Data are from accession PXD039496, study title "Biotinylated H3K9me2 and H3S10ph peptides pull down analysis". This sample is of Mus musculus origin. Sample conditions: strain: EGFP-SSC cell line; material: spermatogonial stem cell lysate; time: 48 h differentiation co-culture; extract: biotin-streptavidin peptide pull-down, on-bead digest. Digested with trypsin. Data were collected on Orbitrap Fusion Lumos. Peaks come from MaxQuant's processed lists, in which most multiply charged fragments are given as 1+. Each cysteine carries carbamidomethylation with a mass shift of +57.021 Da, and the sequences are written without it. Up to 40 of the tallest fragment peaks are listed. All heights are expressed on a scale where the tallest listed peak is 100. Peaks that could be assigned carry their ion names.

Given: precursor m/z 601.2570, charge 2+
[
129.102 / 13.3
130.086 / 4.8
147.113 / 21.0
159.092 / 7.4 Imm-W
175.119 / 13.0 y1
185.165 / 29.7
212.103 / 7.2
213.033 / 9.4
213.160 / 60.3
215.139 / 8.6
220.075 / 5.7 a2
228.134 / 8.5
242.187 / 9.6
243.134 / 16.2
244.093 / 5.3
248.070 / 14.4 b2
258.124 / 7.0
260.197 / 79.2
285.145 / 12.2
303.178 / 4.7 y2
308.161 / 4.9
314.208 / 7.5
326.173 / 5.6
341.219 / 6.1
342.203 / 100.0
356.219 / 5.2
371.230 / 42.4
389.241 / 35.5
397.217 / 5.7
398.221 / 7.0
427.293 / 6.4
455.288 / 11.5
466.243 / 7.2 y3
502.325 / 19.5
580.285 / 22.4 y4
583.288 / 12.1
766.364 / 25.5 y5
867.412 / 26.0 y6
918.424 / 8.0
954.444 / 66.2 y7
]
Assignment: SCSTWNYQR
Conf.: 99%
Alternatives: none
Chemical formula: C50H72N16O17S; Explained intensity: 25%; Bonds covered: 7 of 8; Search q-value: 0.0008; From protein: WD repeat domain 36 (Wdr36, Q3TAQ9); Organism: Mus musculus; Neutral mass: 1200.499 Da; Order not shown by the fragments: S1-C2